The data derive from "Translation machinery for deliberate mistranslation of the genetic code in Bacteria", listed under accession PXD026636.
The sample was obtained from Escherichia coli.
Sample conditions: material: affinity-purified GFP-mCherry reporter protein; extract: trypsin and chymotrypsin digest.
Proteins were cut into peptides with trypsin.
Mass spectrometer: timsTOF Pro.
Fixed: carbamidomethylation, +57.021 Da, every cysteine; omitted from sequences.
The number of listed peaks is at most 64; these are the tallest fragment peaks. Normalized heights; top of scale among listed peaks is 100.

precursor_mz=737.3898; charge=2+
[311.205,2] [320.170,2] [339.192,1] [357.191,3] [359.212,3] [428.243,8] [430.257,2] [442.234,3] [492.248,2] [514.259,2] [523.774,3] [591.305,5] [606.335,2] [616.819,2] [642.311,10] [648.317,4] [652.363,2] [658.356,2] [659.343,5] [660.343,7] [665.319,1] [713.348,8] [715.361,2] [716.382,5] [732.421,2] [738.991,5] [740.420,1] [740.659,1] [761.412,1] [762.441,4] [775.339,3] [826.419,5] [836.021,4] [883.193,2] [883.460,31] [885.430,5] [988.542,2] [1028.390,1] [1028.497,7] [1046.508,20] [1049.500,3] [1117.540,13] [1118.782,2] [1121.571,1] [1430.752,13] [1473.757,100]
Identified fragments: b4 428.24 | y8(2+) 442.23 | y4 514.26 | y9(2+) 523.77 | b5 591.31 | y5 642.31 | y12(2+) 659.34 | y6 713.35 | b7 761.41 | y7 826.42 | y8 883.46 | y9 1046.51 | y10 1117.54 | prec 1473.76
Peptide candidates:
- [Carbamyl]-LSIAYGIAQAMHR	highly likely, 90%
Modified residues: carbamylation on the N-terminus
Formula: C64H104N20O18S
Calculated monoisotopic mass: 1472.7558 Da
Precursor mass error: +6.3 ppm
Bonds covered: 8 of 12
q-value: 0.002
Protein: Enoyl-[acyl-carrier-protein] reductase [NADH] FabI (fabI, P0AEK5)
Protein's organism: Escherichia coli